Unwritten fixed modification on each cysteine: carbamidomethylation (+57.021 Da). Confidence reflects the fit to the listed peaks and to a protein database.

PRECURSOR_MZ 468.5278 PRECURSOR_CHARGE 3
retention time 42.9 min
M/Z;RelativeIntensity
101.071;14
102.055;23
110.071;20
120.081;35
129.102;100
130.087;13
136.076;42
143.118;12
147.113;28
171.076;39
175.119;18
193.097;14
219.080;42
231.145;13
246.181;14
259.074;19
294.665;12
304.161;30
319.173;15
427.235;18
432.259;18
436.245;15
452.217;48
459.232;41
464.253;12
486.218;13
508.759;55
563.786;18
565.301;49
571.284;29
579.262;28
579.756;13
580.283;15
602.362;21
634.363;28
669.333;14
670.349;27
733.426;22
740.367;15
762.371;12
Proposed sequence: DMDAACAHIDER - 0.99
Elemental formula: C54H86N18O22S2
Calculated mass: 1402.5605 Da
Explained intensity: 20%
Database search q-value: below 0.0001
Assigned peaks: 219.08 a(2) | 304.16 y(2) | 579.26 y(10)(2+) | 102.06 imm(E) | 110.07 imm(H) | 175.12 y(1) | 740.37 y(6) | 669.33 y(5) | 486.22 y(8)(2+)
Probable co-eluting peptide: KENGAAVVMDLKK, charge 3, m/z 468.26; its peaks: 147.11 y(1) | 571.28 b(6) | 634.36 y(5) | 670.35 b(7) | 733.43 y(6)

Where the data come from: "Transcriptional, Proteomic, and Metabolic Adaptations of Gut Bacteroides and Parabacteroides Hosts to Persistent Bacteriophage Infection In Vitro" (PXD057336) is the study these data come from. The protein sample was treated with trypsin for digestion. Which instrument and fragmentation? Orbitrap Exploris 480 and HCD.